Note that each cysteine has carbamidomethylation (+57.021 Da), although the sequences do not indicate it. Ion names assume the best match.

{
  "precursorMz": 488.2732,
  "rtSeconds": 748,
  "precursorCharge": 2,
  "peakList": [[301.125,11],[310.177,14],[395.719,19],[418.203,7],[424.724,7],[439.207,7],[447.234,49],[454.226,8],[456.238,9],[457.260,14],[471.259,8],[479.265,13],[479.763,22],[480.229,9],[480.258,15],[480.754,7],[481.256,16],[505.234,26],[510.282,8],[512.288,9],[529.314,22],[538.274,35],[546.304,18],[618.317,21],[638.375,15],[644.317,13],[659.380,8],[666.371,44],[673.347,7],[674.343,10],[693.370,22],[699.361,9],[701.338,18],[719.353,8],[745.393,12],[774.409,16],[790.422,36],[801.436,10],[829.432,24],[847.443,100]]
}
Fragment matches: 310.177 (y2) | 395.719 (y6++) | 447.234 (y3) | 479.265 (precursor-H2O++) | 479.763 (precursor-NH3++) | 481.256 (internal PFVH) | 512.288 (b5-NH3) | 529.314 (b5) | 546.304 (y4) | 638.375 (a6) | 644.317 (internal PFVHY) | 666.371 (b6) | 693.370 (y5) | 790.422 (y6) | 801.436 (a7) | 829.432 (b7) | 847.443 (y7)
Ranked matches:
* KGPFVHYK, confident, 99%
Mods: none
Molecular formula: C48H70N12O10
Calculated mass: 974.5338 Da
Intensity explained: 61%
Backbone bonds with an ion: 7 of 7
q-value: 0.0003

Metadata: Origin (species): Flavobacterium sp. F52. Recorded for this sample: strain: DSM2064 (UW101); material: whole cells; medium: minimal A medium with glucose. For digestion, trypsin was used. Source instrument: Orbitrap Fusion.